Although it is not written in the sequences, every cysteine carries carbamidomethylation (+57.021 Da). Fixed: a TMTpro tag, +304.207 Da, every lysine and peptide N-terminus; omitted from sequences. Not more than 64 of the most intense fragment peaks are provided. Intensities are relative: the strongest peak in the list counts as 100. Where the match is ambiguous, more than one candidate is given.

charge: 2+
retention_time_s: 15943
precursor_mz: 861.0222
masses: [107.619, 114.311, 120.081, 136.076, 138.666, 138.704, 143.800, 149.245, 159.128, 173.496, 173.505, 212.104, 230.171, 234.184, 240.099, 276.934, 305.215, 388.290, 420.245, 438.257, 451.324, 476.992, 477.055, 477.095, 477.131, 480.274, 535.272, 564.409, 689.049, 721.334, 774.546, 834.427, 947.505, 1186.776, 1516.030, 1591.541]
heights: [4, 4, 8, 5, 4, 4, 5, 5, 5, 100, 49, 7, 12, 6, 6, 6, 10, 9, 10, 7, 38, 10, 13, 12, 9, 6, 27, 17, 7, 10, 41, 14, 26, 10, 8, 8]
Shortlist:
#1 DN(deam)GELLPILK: secure
Modified residues: deamidation on N2
Elemental formula: C66[13C]14H135N13[15N]4O23
Backbone bonds with an ion: 7 of 9
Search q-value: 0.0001
Protein: Glutaredoxin-3 (Glrx3, Q9CQM9)
Residues: 325-334
Protein's organism: Mus musculus
Measured neutral mass: 1720.030 Da
Stretches of unproven order: G3-E4, P7-I8
Peak assignments: y4 774.546 | y1 451.324 | b2 535.272 | b6 947.505 | y2 564.409 | b5 834.427 | whole tag 305.215 | y8 1186.776 | b4 721.334 | b1 420.245

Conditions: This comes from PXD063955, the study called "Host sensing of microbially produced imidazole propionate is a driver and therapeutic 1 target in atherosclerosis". Organism(s): Mus musculus. enzyme=trypsin. MS2 spectra: HCD, acquired on Orbitrap Fusion.